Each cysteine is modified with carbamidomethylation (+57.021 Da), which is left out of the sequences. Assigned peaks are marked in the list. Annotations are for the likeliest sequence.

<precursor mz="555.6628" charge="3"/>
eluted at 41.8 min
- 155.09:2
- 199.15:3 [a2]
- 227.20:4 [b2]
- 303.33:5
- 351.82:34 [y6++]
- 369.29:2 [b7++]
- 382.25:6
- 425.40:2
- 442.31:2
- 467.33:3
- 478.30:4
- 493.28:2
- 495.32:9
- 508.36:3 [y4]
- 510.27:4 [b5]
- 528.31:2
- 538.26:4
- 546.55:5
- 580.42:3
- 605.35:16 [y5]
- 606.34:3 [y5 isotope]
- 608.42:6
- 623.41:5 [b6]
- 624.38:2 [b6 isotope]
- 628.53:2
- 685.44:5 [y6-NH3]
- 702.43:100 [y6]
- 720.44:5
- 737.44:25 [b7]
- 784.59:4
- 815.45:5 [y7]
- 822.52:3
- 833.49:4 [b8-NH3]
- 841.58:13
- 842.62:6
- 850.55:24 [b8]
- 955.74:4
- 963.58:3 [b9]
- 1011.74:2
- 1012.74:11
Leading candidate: LLEPGINLIPPFVSR
P(correct): 99%
Close rivals: none close
Modified residues: none; Molecular formula: C79H129N19O20; Theoretical neutral mass: 1663.9661 Da; Cleavages seen: 8 of 14; Precursor neutral mass: 1663.967 Da

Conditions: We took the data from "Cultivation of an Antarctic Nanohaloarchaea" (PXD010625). Conditions of this sample: run type: fraction series; organism: Candidatus Nanohaloarchaeum antarcticus with Halorubrum lacusprofundi (enrichment co-culture); material: cells (whole cell protein extract); extract: SDS-PAGE gel slice, in-gel trypsin digest; fraction: gel slice 52-95 kDa. Protein cleavage by trypsin. Spectra were acquired on Orbitrap Fusion Lumos. Low-resolution MS/MS; allow 0.5 m/z on fragment masses.